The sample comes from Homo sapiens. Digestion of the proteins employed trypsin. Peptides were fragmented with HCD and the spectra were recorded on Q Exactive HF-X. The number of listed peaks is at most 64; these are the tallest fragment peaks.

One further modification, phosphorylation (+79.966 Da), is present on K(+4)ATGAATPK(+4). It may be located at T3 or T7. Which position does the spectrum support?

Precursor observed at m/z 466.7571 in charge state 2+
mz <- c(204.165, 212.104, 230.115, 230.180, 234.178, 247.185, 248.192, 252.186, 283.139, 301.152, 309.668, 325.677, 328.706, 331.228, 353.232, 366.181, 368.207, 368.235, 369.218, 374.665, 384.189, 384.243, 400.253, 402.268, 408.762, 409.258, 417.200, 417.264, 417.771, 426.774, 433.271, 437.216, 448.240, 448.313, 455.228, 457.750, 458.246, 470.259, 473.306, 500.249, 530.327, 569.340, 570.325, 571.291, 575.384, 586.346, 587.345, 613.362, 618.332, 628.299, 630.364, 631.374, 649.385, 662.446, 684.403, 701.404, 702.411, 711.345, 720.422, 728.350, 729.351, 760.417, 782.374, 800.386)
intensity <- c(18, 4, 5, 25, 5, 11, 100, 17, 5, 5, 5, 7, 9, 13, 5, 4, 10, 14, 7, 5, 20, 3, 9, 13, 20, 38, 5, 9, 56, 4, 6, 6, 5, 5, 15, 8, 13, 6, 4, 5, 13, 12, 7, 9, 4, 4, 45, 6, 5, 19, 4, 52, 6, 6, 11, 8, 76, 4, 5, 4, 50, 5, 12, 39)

ion(s): b5 at 433.271, y4 at 500.249 and y6 at 628.299 | fits: T7 | does not fit: T3. So it is T7: K(+4)ATGAAT(ph)PK(+4).

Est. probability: 99%
Peaks accounted for: 248.192 is y2 | 702.411 is y8-98 | 417.771 is parent-98^2+ | 631.374 is y7-98 | 729.351 is y7 | 587.345 is b7-98 | 800.386 is y8 | 230.180 is y2-18 | 628.299 is y6 | 204.165 is b2 | 458.246 is parent-17^2+ | 530.327 is y6-98 | 331.228 is y3-98 | 402.268 is y4-98 | 782.374 is b8 | 684.403 is b8-98 | 457.750 is parent-18^2+ | 433.271 is b5 | 500.249 is y4 | 301.152 is internal ATGA | 230.115 is internal ATG | 711.345 is y7-18 | 473.306 is y5-98 | 212.104 is internal ATG-18